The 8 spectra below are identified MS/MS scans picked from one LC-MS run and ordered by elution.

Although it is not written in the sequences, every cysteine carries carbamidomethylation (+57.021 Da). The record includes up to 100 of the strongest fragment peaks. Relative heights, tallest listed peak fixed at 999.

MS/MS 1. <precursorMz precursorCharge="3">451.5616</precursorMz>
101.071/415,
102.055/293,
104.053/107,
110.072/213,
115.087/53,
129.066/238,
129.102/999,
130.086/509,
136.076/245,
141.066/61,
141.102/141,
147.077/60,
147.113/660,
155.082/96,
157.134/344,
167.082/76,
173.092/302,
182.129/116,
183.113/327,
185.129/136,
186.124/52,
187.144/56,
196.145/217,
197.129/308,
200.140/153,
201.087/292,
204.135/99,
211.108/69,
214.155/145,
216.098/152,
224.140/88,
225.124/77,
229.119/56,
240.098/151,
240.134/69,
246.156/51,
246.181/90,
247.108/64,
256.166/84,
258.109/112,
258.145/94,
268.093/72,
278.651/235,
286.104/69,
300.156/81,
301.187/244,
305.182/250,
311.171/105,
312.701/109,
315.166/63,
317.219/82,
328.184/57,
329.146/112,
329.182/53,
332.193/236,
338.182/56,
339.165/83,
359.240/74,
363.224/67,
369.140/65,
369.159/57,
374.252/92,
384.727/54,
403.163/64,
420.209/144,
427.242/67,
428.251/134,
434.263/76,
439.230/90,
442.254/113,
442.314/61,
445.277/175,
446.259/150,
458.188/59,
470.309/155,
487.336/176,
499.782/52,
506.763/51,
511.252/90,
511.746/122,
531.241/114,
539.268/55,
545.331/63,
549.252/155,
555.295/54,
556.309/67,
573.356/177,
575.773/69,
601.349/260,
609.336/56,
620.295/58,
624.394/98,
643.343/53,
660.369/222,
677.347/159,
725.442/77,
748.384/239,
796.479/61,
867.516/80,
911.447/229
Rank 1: LAEQYAKEN[Deamidated]GTK
ID confidence: secure
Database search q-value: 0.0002
Organism: Mus musculus
Order not fixed by the main ion series: E3-Q4, G10-T11
Assigned peaks:
| m/z | ion |
|---|---|
| 147.113 | y1 |
| 305.182 | y3 |
| 420.209 | y4 |
| 549.252 | y5 |
| 677.347 | y6 |
| 748.384 | y7 |
| 911.447 | y8 |
| 620.295 | y11^2 |
| 185.129 | b2 |
| 129.102 | y1-H2O |
| 130.086 | y1-NH3 |
| 531.241 | y5-H2O |
| 511.252 | y9-H2O^2 |
| 511.746 | y9-NH3^2 |
| 575.773 | y10-H2O^2 |
| 157.134 | a2 |
| 311.171 | internal AKE-H2O |
| 329.146 | internal AEQ |
| 329.182 | internal AKE |
| 101.071 | imm Q |
| 102.055 | imm E |
| 136.076 | imm Y |

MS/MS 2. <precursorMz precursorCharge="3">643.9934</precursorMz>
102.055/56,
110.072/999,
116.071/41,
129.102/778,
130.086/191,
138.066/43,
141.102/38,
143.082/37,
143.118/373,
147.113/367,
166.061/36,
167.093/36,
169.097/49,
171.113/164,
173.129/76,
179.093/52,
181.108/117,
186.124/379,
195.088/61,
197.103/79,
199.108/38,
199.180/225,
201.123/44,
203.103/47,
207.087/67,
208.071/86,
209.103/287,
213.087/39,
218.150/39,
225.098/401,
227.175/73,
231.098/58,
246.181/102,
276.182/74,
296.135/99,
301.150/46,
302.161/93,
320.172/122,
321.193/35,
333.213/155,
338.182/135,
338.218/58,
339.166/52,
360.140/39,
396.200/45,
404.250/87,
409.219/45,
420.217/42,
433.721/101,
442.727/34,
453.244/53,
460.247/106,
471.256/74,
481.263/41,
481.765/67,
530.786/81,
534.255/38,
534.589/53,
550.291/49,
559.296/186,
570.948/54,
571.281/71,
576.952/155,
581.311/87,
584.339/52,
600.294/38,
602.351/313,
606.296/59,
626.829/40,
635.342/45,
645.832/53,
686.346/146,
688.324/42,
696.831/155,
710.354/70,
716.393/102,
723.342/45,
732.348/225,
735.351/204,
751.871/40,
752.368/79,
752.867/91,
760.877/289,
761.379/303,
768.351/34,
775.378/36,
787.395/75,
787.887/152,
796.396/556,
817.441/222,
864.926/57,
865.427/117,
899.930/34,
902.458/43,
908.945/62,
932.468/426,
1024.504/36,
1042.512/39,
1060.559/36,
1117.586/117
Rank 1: ISHATEELETCRQRAK via the M+1 peak
ID confidence: secure
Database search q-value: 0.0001
Organism: Mus musculus
Order not fixed by the main ion series: I1-S2, L8-E9, T10-R14
Assigned peaks:
| m/z | ion |
|---|---|
| 147.113 | y1 |
| 218.150 | y2 |
| 460.247 | y7^2 |
| 581.311 | y9^2 |
| 645.832 | y10^2 |
| 710.354 | y11^2 |
| 760.877 | y12^2 |
| 796.396 | y13^2 |
| 864.926 | y14^2 |
| 576.952 | y14^3 |
| 201.123 | b2 |
| 338.182 | b3 |
| 409.219 | b4 |
| 768.351 | b7 |
| 129.102 | y1-H2O |
| 130.086 | y1-NH3 |
| 321.193 | y5-NH3^2 |
| 902.458 | y7-NH3 |
| 751.871 | y12-H2O^2 |
| 752.368 | y12-NH3^2 |
| 787.395 | y13-H2O^2 |
| 787.887 | y13-NH3^2 |
| 899.930 | y15-NH3^2 |
| 320.172 | b3-H2O |
| 173.129 | a2 |
| 296.135 | internal SHA |
| 360.140 | internal TEE |
| 102.055 | imm E |
| 110.072 | imm H |
| 752.867 | y12-NH3^2 isotope |
| 761.379 | y12^2 isotope |
| 865.427 | y14^2 isotope |

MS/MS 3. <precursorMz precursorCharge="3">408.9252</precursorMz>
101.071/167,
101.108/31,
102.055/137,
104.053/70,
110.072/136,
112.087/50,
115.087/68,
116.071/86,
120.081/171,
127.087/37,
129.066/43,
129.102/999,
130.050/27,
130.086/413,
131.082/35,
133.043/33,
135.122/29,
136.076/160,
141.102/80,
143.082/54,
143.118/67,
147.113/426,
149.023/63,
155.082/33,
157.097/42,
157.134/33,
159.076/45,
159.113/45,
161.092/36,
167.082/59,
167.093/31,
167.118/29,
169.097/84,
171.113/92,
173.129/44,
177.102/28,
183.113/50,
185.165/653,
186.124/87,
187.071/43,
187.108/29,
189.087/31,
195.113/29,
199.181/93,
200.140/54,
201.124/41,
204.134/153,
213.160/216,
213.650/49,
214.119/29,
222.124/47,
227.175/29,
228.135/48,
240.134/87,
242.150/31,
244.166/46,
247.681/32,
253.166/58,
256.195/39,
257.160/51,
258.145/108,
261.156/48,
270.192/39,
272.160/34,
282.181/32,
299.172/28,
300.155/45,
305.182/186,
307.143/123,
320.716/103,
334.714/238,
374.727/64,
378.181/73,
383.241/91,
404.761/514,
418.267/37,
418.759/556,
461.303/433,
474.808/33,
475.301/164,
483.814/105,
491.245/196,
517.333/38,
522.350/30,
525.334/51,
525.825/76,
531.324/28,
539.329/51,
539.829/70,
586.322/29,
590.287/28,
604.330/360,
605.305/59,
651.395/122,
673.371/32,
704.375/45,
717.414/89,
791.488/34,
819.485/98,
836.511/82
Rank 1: LRRLEPAIQK via the M+1 peak
ID confidence: secure
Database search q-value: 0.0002
Organism: Mus musculus
Order not fixed by the main ion series: L1-R2, L4-E5
Assigned peaks:
| m/z | ion |
|---|---|
| 147.113 | y1 |
| 270.192 | b2 |
| 213.650 | b3^2 |
| 334.714 | b5^2 |
| 383.241 | b6^2 |
| 836.511 | b7 |
| 418.759 | b7^2 |
| 475.301 | b8^2 |
| 539.329 | b9^2 |
| 129.102 | y1-H2O |
| 130.086 | y1-NH3 |
| 257.160 | y2-H2O |
| 258.145 | y2-NH3 |
| 253.166 | b2-NH3 |
| 127.087 | b2-NH3^2 |
| 522.350 | b4-NH3 |
| 651.395 | b5-NH3 |
| 374.727 | b6-NH3^2 |
| 819.485 | b7-NH3 |
| 282.181 | internal PAI |
| 101.071 | imm Q |
| 101.108 | imm K |
| 102.055 | imm E |
| 112.087 | imm R-NH3 |
| 539.829 | b9^2 isotope |

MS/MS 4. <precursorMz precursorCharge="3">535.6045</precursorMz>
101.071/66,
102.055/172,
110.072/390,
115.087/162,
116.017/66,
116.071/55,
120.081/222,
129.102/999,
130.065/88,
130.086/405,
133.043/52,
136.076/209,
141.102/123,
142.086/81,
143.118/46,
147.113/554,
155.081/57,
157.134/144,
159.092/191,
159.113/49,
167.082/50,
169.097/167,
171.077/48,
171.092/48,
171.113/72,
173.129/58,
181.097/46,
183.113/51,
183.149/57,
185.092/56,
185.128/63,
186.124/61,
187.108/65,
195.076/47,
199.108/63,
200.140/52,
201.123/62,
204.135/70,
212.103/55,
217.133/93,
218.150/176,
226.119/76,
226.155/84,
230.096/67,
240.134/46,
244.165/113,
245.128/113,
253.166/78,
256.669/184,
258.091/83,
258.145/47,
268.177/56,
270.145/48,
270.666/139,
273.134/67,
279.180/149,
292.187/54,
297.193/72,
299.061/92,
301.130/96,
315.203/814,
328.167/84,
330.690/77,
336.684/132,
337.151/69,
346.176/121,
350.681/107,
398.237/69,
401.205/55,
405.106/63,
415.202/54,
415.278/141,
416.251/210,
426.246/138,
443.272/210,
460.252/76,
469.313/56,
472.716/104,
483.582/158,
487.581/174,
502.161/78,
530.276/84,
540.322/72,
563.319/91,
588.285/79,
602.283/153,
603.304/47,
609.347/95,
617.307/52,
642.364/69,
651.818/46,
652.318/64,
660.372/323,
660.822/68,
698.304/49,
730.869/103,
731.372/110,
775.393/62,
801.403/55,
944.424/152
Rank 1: KRSAPCEDPFTPAK via the M+1 peak
ID confidence: secure
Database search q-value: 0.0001
Organism: Mus musculus
Order not fixed by the main ion series: K1-A4
Assigned peaks:
| m/z | ion |
|---|---|
| 147.113 | y1 |
| 218.150 | y2 |
| 315.203 | y3 |
| 416.251 | y4 |
| 563.319 | y5 |
| 660.372 | y6 |
| 330.690 | y6^2 |
| 775.393 | y7 |
| 443.272 | b4 |
| 540.322 | b5 |
| 270.666 | b5^2 |
| 350.681 | b6^2 |
| 415.202 | b7^2 |
| 944.424 | b8 |
| 472.716 | b8^2 |
| 129.102 | y1-H2O |
| 130.086 | y1-NH3 |
| 200.140 | y2-H2O |
| 201.123 | y2-NH3 |
| 297.193 | y3-H2O |
| 398.237 | y4-H2O |
| 642.364 | y6-H2O |
| 268.177 | b2-NH3 |
| 426.246 | b4-NH3 |
| 415.278 | a4 |
| 270.145 | internal TPA |
| 328.167 | internal PFT-H2O |
| 346.176 | internal PFT |
| 405.106 | internal CED |
| 502.161 | internal PCED |
| 102.055 | imm E |
| 120.081 | imm F |
| 133.043 | imm C(cam) |

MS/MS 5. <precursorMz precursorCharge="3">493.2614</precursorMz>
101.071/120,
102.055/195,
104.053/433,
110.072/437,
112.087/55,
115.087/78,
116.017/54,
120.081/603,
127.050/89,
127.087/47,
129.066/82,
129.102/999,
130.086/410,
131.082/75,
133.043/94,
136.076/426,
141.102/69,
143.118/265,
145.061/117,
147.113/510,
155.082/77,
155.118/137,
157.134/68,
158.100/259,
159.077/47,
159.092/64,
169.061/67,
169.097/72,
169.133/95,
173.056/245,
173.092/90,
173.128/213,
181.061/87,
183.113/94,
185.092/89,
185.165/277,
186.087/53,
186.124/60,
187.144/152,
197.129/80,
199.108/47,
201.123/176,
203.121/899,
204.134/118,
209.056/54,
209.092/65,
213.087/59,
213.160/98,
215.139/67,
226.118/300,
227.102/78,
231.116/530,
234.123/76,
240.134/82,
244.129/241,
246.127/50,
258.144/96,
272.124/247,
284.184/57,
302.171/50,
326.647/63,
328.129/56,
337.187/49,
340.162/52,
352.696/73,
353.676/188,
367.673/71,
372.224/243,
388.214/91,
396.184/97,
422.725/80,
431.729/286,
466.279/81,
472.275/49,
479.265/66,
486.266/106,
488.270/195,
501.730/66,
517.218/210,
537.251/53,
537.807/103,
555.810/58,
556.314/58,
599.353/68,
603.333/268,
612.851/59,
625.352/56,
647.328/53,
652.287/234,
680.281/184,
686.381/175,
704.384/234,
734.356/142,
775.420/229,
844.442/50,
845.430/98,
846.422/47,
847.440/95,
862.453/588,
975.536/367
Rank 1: DGVMVLSATHRYK via the M+1 peak
ID confidence: secure
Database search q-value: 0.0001
Organism: Mus musculus
Order not fixed by the main ion series: D1-G2, R11-Y12
Assigned peaks:
| m/z | ion |
|---|---|
| 147.113 | y1 |
| 466.279 | y3 |
| 603.333 | y4 |
| 302.171 | y4^2 |
| 704.384 | y5 |
| 352.696 | y5^2 |
| 775.420 | y6 |
| 388.214 | y6^2 |
| 862.453 | y7 |
| 431.729 | y7^2 |
| 975.536 | y8 |
| 488.270 | y8^2 |
| 537.807 | y9^2 |
| 173.056 | b2 |
| 272.124 | b3 |
| 129.102 | y1-H2O |
| 130.086 | y1-NH3 |
| 844.442 | y7-H2O |
| 845.430 | y7-NH3 |
| 422.725 | y7-H2O^2 |
| 479.265 | y8-H2O^2 |
| 145.061 | a2 |
| 244.129 | a3 |
| 104.053 | imm M |
| 110.072 | imm H |
| 112.087 | imm R-NH3 |
| 136.076 | imm Y |

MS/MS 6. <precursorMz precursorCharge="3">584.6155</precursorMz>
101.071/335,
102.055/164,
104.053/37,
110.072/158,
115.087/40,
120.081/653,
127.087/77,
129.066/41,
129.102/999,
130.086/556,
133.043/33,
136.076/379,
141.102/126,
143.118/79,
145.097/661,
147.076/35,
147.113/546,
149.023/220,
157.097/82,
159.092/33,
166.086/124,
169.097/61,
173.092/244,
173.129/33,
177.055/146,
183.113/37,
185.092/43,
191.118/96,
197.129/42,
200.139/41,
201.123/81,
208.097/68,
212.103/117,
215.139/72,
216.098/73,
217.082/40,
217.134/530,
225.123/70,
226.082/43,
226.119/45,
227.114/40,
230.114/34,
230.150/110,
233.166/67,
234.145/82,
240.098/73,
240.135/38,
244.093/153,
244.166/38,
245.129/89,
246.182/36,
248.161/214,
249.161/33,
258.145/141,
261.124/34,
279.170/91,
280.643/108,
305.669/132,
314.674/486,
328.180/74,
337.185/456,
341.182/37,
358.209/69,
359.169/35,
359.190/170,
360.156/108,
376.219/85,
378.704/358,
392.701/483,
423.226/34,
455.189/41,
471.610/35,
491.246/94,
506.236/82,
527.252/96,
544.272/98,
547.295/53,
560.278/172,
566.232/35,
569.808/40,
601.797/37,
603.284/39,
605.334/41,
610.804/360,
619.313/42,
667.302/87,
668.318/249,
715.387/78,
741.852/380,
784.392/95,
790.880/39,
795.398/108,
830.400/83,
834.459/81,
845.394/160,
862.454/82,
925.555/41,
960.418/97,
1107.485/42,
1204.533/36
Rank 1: TAPFDSRFPNQN[Deamidated]QTK
ID confidence: secure
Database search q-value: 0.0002
Organism: Mus musculus
Order not fixed by the main ion series: T1-A2, S6-F8, P9-Q11
Assigned peaks:
| m/z | ion |
|---|---|
| 147.113 | y1 |
| 248.161 | y2 |
| 376.219 | y3 |
| 491.246 | y4 |
| 830.400 | y7 |
| 610.804 | y10^2 |
| 668.318 | y11^2 |
| 741.852 | y12^2 |
| 527.252 | y13^3 |
| 173.092 | b2 |
| 129.102 | y1-H2O |
| 130.086 | y1-NH3 |
| 230.150 | y2-H2O |
| 358.209 | y3-H2O |
| 359.190 | y3-NH3 |
| 601.797 | y10-H2O^2 |
| 145.097 | a2 |
| 359.169 | internal DSR |
| 360.156 | internal PFD |
| 455.189 | internal PNQN[Deamidated] |
| 506.236 | internal FDSR |
| 603.284 | internal PFDSR |
| 101.071 | imm Q |
| 120.081 | imm F |

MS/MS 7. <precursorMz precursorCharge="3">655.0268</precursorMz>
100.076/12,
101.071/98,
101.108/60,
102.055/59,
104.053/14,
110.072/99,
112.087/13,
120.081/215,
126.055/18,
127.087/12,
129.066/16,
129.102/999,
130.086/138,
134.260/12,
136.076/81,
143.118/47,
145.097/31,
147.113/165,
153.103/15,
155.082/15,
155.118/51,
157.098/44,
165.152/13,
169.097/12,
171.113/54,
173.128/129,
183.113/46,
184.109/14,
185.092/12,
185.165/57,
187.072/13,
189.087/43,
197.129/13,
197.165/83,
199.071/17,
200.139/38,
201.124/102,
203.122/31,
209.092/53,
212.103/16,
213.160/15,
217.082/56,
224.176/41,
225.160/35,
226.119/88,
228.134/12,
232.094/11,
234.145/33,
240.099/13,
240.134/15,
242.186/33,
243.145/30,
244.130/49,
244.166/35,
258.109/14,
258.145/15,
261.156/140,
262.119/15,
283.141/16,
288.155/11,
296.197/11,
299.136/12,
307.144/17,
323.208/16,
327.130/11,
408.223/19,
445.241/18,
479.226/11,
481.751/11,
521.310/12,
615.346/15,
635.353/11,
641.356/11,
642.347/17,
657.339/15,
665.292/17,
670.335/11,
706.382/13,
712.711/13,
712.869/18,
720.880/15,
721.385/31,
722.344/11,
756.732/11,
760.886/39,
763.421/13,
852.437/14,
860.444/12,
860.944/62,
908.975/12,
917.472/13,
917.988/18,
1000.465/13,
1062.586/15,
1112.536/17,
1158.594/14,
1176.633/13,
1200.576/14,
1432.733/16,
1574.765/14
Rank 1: KLSISEQNAQRANLFNK via the M+2 peak
ID confidence: secure
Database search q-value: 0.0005
Organism: Mus musculus
Order not fixed by the main ion series: K1-L2, S3-S5, E6-R11
Assigned peaks:
| m/z | ion |
|---|---|
| 147.113 | y1 |
| 261.156 | y2 |
| 408.223 | y3 |
| 521.310 | y4 |
| 635.353 | y5 |
| 706.382 | y6 |
| 1432.733 | y12 |
| 860.444 | y15^2 |
| 242.186 | b2 |
| 720.880 | b13^2 |
| 129.102 | y1-H2O |
| 130.086 | y1-NH3 |
| 243.145 | y2-H2O |
| 244.130 | y2-NH3 |
| 1158.594 | y10-NH3 |
| 224.176 | b2-H2O |
| 225.160 | b2-NH3 |
| 641.356 | b6-NH3 |
| 101.108 | a1 |
| 288.155 | internal SIS |
| 101.071 | imm Q |
| 102.055 | imm E |
| 112.087 | imm R-NH3 |
| 120.081 | imm F |
| 721.385 | b13^2 isotope |
| 860.944 | y15^2 isotope |

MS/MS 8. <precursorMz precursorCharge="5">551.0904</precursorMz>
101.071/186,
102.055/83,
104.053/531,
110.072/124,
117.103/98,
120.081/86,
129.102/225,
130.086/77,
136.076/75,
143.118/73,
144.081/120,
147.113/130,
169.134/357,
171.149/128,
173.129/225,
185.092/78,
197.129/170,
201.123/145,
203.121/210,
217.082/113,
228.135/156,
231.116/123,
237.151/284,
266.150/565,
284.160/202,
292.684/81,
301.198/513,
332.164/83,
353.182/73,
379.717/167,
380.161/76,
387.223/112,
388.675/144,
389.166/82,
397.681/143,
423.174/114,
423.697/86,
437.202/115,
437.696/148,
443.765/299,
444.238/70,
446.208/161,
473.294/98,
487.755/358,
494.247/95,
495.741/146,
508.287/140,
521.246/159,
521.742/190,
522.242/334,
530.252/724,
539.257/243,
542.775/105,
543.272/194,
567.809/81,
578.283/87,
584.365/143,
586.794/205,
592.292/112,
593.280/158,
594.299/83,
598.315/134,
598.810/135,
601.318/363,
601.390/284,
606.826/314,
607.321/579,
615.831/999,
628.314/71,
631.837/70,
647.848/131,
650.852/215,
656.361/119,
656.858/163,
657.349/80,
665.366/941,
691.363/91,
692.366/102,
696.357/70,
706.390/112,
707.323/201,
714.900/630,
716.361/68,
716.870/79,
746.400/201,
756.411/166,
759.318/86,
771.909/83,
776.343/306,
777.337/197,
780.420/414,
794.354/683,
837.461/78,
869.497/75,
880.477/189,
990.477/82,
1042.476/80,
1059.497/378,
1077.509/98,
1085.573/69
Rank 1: NGNHVANSPVSIMVVQSEIGDARRAK via the M+2 peak
ID confidence: secure
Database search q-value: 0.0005
Organism: Mus musculus
Order not fixed by the main ion series: N1-H4, Q16-S17, G20-D21, A22-A25
Assigned peaks:
| m/z | ion |
|---|---|
| 147.113 | y1 |
| 601.390 | y5 |
| 301.198 | y5^2 |
| 387.223 | y7^2 |
| 443.765 | y8^2 |
| 508.287 | y9^2 |
| 615.831 | y11^2 |
| 665.366 | y12^2 |
| 714.900 | y13^2 |
| 780.420 | y14^2 |
| 880.477 | y16^2 |
| 423.174 | b4 |
| 522.242 | b5 |
| 593.280 | b6 |
| 707.323 | b7 |
| 794.354 | b8 |
| 397.681 | b8^2 |
| 446.208 | b9^2 |
| 990.477 | b10 |
| 495.741 | b10^2 |
| 1077.509 | b11 |
| 539.257 | b11^2 |
| 129.102 | y1-H2O |
| 130.086 | y1-NH3 |
| 201.123 | y2-NH3 |
| 584.365 | y5-NH3 |
| 292.684 | y5-NH3^2 |
| 756.411 | y7-NH3 |
| 869.497 | y8-NH3 |
| 1085.573 | y10-NH3 |
| 606.826 | y11-H2O^2 |
| 607.321 | y11-NH3^2 |
| 656.361 | y12-H2O^2 |
| 656.858 | y12-NH3^2 |
| 706.390 | y13-NH3^2 |
| 771.909 | y14-NH3^2 |
| 776.343 | b8-H2O |
| 388.675 | b8-H2O^2 |
| 389.166 | b8-NH3^2 |
| 437.202 | b9-H2O^2 |
| 437.696 | b9-NH3^2 |
| 1059.497 | b11-H2O |
| 530.252 | b11-H2O^2 |
| 586.794 | b12-H2O^2 |
| 494.247 | a5 |
| 169.134 | internal PV-CO |
| 185.092 | internal SP |
| 197.129 | internal PV |
| 203.121 | internal MV-CO |
| 217.082 | internal SE |
| 228.135 | internal VQ |
| 231.116 | internal MV |
| 266.150 | internal SPV-H2O |
| 284.160 | internal SPV |
| 332.164 | internal SIM |
| 101.071 | imm Q |
| 102.055 | imm E |
| 104.053 | imm M |
| 110.072 | imm H |

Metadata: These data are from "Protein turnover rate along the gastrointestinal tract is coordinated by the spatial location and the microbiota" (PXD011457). Species sampled: Mus musculus. Epithelial cells were lysed in boiling SDS buffer, digested with LysC by FASP and fractionated by SAX into pH fractions. Mucus samples were prepared by FASP with guanidinium chloride. Analysis was by nanoLC-MS/MS on a Q Exactive. The sample: fraction: SAX fraction pH 11. The peptide ions were fragmented by HCD.